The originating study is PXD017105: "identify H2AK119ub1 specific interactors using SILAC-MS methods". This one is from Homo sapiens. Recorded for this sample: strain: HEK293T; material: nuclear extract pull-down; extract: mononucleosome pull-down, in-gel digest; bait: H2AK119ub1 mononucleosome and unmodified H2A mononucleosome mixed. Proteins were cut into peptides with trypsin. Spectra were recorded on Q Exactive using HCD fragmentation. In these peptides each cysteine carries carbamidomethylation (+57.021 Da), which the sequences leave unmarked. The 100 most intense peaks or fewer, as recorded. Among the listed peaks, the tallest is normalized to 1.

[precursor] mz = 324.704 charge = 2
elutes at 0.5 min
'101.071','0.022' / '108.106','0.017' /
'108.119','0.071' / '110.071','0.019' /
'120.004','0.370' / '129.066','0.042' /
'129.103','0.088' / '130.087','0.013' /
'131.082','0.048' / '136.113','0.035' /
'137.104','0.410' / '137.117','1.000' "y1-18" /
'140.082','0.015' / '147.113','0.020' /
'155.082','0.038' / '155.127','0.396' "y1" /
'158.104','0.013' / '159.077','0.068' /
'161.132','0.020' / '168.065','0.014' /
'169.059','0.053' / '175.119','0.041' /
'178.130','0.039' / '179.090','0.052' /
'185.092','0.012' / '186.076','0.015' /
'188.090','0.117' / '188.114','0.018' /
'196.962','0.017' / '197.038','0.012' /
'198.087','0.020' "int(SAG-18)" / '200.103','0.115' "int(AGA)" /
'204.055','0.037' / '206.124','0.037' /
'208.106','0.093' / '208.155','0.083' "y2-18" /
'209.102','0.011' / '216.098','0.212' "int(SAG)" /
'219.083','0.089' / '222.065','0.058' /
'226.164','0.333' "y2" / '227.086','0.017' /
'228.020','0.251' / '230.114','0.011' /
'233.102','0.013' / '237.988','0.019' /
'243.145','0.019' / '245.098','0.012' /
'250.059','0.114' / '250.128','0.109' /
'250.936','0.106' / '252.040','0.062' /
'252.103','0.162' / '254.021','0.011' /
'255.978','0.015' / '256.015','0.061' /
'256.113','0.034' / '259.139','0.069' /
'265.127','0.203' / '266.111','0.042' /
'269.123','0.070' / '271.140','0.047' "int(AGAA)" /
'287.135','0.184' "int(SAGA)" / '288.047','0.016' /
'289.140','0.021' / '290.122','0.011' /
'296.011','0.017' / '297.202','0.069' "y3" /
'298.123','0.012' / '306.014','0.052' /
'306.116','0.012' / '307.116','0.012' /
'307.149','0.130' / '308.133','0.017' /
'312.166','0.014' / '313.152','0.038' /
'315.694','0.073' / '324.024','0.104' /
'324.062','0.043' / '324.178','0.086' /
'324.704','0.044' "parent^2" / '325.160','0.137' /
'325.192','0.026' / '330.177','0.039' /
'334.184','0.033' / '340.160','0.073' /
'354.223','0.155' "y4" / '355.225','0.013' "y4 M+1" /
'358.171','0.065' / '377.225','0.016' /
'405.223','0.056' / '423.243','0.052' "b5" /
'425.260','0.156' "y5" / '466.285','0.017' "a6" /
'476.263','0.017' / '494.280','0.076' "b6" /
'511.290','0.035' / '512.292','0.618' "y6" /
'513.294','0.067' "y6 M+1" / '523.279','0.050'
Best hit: K[Label:13C(6)15N(2)]SAGAAK[Label:13C(6)15N(2)], very high, 99%
PTMs: a heavy SILAC label on K1 and a heavy SILAC label on K7 | Cleavages seen: 6 of 6 | Species: Homo sapiens | Measured neutral mass: 647.393 Da